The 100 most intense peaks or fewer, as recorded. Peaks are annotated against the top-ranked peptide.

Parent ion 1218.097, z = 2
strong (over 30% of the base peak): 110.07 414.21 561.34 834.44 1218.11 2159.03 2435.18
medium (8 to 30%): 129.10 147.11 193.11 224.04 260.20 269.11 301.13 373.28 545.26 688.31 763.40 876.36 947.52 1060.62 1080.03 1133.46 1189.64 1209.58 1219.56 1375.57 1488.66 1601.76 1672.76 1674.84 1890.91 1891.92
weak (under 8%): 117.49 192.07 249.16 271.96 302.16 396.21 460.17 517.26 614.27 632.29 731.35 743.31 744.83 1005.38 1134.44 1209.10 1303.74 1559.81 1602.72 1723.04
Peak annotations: 110.07 Imm-H, 129.10 y1-H2O, 147.11 y1, 249.16 a2, 260.20 y2, 269.11 internal HM, 301.13 internal YH, 302.16 internal GML, 373.28 y3, 396.21 b3-H2O, 414.21 b3, 517.26 a4, 545.26 b4, 561.34 y5, 614.27 b5-H2O, 632.29 b5, 743.31 b6-H2O, 744.83 b12 2+, 763.40 y7, 834.44 y8, 876.36 b7, 947.52 y9, 1005.38 b8, 1060.62 y10, 1080.03 y19 2+, 1133.46 b9, 1189.64 y11, 1209.10 prec-H2O 2+, 1209.58 prec-NH3 2+, 1375.57 b11, 1488.66 b12, 1559.81 y14, 1601.76 b13, 1672.76 b14, 1674.84 y15, 1890.91 y17, 1891.92 y17 iso1, 2159.03 y19, 2435.18 prec
Leading candidate: LYHMSEDEQLELLASDGMLIK (0.99)
Chemical formula: C106H171N25O36S2
Protein: Uncharacterized protein YusI (yusI, O32175)
Organism: Bacillus subtilis

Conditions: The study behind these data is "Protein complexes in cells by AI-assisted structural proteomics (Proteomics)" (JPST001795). Material from Bacillus subtilis subsp. subtilis str. 168 was analysed. In-cell crosslinking mass spectrometry (DSSO crosslinker) and co-fractionation mass spectrometry were combined to identify protein–protein interactions in Bacillus subtilis 168. The interactions were then modelled with AlphaFold-Multimer. A whole-cell label-free proteome of untreated cells was used to estimate protein abundance. Sample details: strain: 168. Enzyme used for proteolysis: trypsin. Acquisition was done on Q Exactive.